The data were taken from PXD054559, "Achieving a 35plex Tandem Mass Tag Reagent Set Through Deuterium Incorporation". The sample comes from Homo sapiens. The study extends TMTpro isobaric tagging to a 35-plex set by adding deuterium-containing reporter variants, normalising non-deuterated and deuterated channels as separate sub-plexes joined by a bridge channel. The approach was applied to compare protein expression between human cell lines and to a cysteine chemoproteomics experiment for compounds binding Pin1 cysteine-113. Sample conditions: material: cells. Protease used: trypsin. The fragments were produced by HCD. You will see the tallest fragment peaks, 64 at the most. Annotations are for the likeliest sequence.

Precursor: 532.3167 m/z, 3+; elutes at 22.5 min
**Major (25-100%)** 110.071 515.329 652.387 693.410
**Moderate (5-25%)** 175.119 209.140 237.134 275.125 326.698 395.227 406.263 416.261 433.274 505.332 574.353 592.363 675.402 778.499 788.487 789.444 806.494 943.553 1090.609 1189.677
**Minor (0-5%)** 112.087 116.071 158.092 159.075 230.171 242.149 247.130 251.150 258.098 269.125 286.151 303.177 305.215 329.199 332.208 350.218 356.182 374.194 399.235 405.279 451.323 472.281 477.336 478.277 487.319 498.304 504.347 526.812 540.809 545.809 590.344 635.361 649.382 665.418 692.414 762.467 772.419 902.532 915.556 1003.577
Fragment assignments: 110.071 [immonium H]; 652.387 [y5]; 515.329 [y4]; 693.410 [b4]; 789.444 [y6]; 806.494 [b5]; 416.261 [y3]; 175.119 [y1]; 326.698 [y5²⁺]; 675.402 [b4-H2O]; 592.363 [b3]; 1090.609 [y9]; 406.263 [b1]; 505.332 [b2]; 209.140 [HV-CO internal]; 237.134 [HV internal]; 395.227 [y6²⁺]; 788.487 [b5-H2O]; 574.353 [b3-H2O]; 943.553 [b6]; 275.125 [HH internal]; 778.499 [a5]; 1189.677 [y10]; 902.532 [y7]; 635.361 [y5-NH3]; 665.418 [a4]; 540.809 [b7²⁺]; 472.281 [b6²⁺]; 286.151 [y2-NH3]; 303.177 [y2]; 1003.577 [y8]; 112.087 [immonium R-NH3]; 305.215 [whole tag]; 915.556 [a6]; 399.235 [y3-NH3]; 772.419 [y6-NH3]; 158.092 [y1-NH3]; 590.344 [b8²⁺]; 374.194 [HHV internal]; 350.218 [HVL internal]; 247.130 [HH-CO internal]; 242.149 [LQ internal]; 251.150 [LH internal]; 498.304 [y4-NH3]; 477.336 [a2]; 478.277 [HVLQ internal]; 545.809 [y9²⁺]; 487.319 [b2-H2O]
Match: [TMTpro]-TVSTLHHVLQR [0.99]
PTMs: a TMTpro tag on the N-terminus
Elemental formula: C64[13C]7H120N20[15N]2O19
Monoisotopic mass: 1593.9276 Da
Matched intensity: 91%
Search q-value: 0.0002
Species: Homo sapiens
Precursor neutral mass: 1593.928 Da
Residues the ladder does not order: none